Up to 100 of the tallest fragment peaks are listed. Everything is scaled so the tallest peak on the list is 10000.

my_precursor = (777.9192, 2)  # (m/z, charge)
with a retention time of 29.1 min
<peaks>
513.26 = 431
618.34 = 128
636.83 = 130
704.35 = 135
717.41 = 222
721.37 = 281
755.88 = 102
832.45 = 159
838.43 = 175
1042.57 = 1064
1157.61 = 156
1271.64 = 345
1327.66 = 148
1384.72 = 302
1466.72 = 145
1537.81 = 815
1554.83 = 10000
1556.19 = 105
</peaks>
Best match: LGLNDPIDVVKEDK, confident, 99%
Modified residues: none; Theoretical neutral mass: 1553.8301 Da; Intensity explained: 89%; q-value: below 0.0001; Source protein: Cyanide hydratase (PDIGIT_LOCUS6106, A0A9W4UBP4); Precursor neutral mass: 1553.824 Da
Marked peaks: 618.34 -> y5; 717.41 -> y6; 832.45 -> y7; 1042.57 -> y9; 1157.61 -> y10; 1271.64 -> y11; 1384.72 -> y12; 721.37 -> y13++; 513.26 -> b5; 838.43 -> b8; 1554.83 -> precursor

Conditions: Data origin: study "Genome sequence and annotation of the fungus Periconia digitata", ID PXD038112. Sample source (organism): Periconia digitata. Recorded for this sample: strain: Y3 (CNCM I-4278); material: mycelium. Protease used: trypsin. The spectra were recorded on timsTOF Pro.